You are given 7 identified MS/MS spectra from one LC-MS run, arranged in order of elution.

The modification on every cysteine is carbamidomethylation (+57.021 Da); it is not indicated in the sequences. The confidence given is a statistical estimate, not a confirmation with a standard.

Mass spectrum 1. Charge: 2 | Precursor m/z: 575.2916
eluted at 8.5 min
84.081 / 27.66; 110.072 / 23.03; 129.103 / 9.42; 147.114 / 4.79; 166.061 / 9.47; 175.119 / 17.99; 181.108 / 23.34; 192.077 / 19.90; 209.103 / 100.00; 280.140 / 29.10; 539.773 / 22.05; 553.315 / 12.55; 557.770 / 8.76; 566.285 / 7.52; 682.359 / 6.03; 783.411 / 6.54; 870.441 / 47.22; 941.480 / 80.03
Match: AHASTEGIAHR, very high
Elemental formula: C47H76N18O16
Monoisotopic mass: 1148.5687 Da
Precursor mass error: -0.0 ppm
Intensity explained: 82%
Peak annotations: 175.119 y(1); 553.315 y(5); 682.359 y(6); 783.411 y(7); 870.441 y(8); 941.480 y(9); 539.773 y(10) 2+; 209.103 b(2); 280.140 b(3); 181.108 a(2); 566.285 prec-H2O 2+; 110.072 immonium H

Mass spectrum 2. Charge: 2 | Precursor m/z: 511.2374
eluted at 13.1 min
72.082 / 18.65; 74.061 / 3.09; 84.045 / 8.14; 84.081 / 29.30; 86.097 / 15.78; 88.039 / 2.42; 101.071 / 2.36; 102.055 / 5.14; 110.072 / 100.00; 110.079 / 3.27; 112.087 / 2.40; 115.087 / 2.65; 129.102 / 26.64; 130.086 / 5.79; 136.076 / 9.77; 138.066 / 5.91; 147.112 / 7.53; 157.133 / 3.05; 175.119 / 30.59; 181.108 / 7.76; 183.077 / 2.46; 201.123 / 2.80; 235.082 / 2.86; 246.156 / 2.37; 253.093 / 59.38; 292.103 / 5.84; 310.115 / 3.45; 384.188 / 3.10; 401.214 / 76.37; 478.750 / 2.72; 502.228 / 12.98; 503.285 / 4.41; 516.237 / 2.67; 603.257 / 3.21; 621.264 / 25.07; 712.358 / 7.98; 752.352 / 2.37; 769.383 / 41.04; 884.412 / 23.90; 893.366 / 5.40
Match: HDGPVDPER, very high
Elemental formula: C42H64N14O16
Monoisotopic mass: 1020.4625 Da
Precursor mass error: -2.2 ppm
Intensity explained: 75%
Peak annotations: 175.119 y(1); 401.214 y(3); 516.237 y(4); 712.358 y(6); 769.383 y(7); 884.412 y(8); 253.093 b(2); 310.115 b(3); 621.264 b(6); 384.188 y(3)-NH3; 752.352 y(7)-NH3; 235.082 b(2)-H2O; 292.103 b(3)-H2O; 603.257 b(6)-H2O; 502.228 prec-H2O 2+; 72.082 immonium V; 84.045 immonium E-H2O; 88.039 immonium D; 102.055 immonium E; 110.072 immonium H; 112.087 immonium R-NH3

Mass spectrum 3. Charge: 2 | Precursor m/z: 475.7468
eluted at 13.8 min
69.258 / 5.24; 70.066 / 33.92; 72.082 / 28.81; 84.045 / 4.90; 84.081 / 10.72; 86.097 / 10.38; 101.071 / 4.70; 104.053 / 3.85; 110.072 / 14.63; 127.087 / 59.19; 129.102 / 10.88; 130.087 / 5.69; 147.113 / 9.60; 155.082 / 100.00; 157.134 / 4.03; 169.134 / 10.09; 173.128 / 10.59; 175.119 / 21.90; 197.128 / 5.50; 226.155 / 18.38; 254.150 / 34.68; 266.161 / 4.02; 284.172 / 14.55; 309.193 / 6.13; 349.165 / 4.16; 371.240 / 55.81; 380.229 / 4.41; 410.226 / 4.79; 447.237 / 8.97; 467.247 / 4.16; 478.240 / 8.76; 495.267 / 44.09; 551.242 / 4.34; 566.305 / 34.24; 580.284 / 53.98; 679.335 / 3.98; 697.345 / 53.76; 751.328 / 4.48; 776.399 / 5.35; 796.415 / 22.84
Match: GPVMAPNHK, very high
Elemental formula: C41H67N13O11S
Monoisotopic mass: 949.4804 Da
Precursor mass error: -1.4 ppm
Intensity explained: 72%
Peak annotations: 147.113 y(1); 284.172 y(2); 495.267 y(4); 566.305 y(5); 697.345 y(6); 796.415 y(7); 447.237 y(8) 2+; 155.082 b(2); 254.150 b(3); 129.102 y(1)-H2O; 130.087 y(1)-NH3; 266.161 y(2)-H2O; 478.240 y(4)-NH3; 127.087 a(2); 226.155 a(3); 169.134 internal PV-CO; 197.128 internal PV; 349.165 internal PNH; 70.066 immonium P; 72.082 immonium V; 84.081 immonium K-NH3; 104.053 immonium M; 110.072 immonium H

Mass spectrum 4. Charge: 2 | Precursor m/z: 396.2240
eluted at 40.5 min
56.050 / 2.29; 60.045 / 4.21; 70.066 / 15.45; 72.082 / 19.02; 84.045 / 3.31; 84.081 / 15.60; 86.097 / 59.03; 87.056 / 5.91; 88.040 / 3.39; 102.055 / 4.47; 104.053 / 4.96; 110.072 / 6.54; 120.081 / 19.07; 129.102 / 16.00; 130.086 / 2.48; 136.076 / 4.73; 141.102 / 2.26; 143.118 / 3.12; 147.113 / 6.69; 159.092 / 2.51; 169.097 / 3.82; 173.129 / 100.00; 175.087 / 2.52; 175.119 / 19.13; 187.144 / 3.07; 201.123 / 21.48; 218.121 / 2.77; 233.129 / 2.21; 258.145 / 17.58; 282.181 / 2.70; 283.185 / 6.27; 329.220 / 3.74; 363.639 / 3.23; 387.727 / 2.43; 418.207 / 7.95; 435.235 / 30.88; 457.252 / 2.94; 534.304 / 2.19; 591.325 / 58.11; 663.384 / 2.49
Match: SLGVPYR, high
Elemental formula: C36H58N10O10
Monoisotopic mass: 790.4337 Da
Precursor mass error: -0.4 ppm
Intensity explained: 72%
Peak annotations: 175.119 y(1); 435.235 y(3); 534.304 y(4); 591.325 y(5); 201.123 b(2); 258.145 b(3); 418.207 y(3)-NH3; 60.045 a(1); 173.129 a(2); 70.066 immonium P; 72.082 immonium V; 86.097 immonium L/I; 136.076 immonium Y

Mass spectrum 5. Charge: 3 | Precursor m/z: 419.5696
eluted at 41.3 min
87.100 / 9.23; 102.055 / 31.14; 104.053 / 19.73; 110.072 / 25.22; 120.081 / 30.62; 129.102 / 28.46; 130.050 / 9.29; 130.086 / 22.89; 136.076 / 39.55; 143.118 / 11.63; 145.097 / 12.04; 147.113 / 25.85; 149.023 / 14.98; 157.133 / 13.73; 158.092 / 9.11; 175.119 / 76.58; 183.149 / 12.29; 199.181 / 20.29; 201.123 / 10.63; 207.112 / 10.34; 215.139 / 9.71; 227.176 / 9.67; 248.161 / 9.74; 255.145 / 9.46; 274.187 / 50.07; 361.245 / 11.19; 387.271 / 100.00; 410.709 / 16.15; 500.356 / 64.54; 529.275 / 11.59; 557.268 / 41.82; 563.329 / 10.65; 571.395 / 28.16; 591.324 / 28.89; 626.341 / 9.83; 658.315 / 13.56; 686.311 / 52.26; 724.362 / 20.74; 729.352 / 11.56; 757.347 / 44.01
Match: VRDGEEALLVR, very high
Elemental formula: C53H93N17O18
Monoisotopic mass: 1255.6884 Da
Precursor mass error: -1.2 ppm
Intensity explained: 60%
Peak annotations: 175.119 y(1); 274.187 y(2); 387.271 y(3); 500.356 y(4); 571.395 y(5); 557.268 b(5); 686.311 b(6); 757.347 b(7); 158.092 y(1)-NH3; 120.081 b(2)-NH3 2+; 529.275 a(5); 658.315 a(6); 729.352 a(7); 199.181 internal LL-CO; 227.176 internal LL; 102.055 immonium E

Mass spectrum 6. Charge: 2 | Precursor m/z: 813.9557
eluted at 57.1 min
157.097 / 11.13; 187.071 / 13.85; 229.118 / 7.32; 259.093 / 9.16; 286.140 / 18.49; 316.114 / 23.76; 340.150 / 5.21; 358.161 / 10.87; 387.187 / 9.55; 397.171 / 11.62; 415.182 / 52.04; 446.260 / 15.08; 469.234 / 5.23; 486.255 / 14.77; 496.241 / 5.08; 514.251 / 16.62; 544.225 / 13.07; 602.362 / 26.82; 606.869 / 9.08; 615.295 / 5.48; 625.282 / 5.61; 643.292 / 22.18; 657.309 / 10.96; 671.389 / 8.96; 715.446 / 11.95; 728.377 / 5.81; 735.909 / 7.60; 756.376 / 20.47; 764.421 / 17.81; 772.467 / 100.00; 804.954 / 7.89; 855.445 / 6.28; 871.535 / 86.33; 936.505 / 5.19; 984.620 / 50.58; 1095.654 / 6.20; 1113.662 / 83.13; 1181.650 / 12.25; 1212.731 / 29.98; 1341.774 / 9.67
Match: VGEEVEIVGIRPTTK, very high
Elemental formula: C71H123N19O24
Monoisotopic mass: 1625.8988 Da
Precursor mass error: -1.2 ppm
Intensity explained: 96%
Peak annotations: 446.260 y(4); 602.362 y(5); 715.446 y(6); 772.467 y(7); 871.535 y(8); 984.620 y(9); 1113.662 y(10); 1212.731 y(11); 606.869 y(11) 2+; 1341.774 y(12); 671.389 y(12) 2+; 735.909 y(13) 2+; 764.421 y(14) 2+; 157.097 b(2); 286.140 b(3); 415.182 b(4); 514.251 b(5); 643.292 b(6); 756.376 b(7); 855.445 b(8); 1181.650 b(11); 1095.654 y(10)-H2O; 397.171 b(4)-H2O; 496.241 b(5)-H2O; 625.282 b(6)-H2O; 387.187 a(4); 486.255 a(5); 615.295 a(6); 728.377 a(7); 804.954 prec-H2O 2+; 187.071 internal GE; 229.118 internal EV; 259.093 internal EE; 316.114 internal GEE; 340.150 internal EEV-H2O; 358.161 internal EEV

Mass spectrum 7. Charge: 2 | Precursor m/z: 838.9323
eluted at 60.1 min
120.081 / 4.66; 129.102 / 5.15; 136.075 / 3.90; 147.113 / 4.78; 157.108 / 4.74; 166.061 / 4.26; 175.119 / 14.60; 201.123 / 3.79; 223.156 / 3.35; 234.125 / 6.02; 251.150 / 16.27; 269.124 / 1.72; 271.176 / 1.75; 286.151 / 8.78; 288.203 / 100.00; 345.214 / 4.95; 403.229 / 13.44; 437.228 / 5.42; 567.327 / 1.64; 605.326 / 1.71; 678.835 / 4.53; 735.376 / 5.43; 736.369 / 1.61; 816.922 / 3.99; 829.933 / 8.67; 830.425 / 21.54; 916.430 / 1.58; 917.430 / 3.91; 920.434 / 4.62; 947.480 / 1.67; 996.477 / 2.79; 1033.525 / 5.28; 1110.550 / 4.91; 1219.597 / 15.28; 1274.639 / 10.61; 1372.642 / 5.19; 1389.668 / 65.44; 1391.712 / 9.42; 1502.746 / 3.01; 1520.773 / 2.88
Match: REPAIYGTASLDDIR, very high
Elemental formula: C72H117N21O25
Monoisotopic mass: 1675.8529 Da
Precursor mass error: -1.7 ppm
Intensity explained: 73%
Peak annotations: 175.119 y(1); 288.203 y(2); 403.229 y(3); 947.480 y(9); 1110.550 y(10); 1391.712 y(13); 1520.773 y(14); 286.151 b(2); 567.327 b(5); 1274.639 b(12); 1389.668 b(13); 1502.746 b(14); 157.108 y(1)-H2O; 271.176 y(2)-NH3; 269.124 b(2)-NH3; 1372.642 b(13)-NH3; 829.933 prec-H2O 2+; 830.425 prec-NH3 2+; 201.123 internal SL; 136.075 immonium Y

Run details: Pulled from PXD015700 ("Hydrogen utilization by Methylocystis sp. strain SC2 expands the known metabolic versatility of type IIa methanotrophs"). The biological material was derived from Methylocystis hydrogenophila. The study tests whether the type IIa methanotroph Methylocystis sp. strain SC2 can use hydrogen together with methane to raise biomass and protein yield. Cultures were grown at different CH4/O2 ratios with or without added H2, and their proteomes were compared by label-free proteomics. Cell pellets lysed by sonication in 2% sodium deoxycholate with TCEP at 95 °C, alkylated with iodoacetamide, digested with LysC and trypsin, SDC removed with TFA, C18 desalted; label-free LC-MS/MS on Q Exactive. Conditions of this sample: strain: SC2; material: cells. Enzyme used for proteolysis: trypsin. The instrument used was Q Exactive.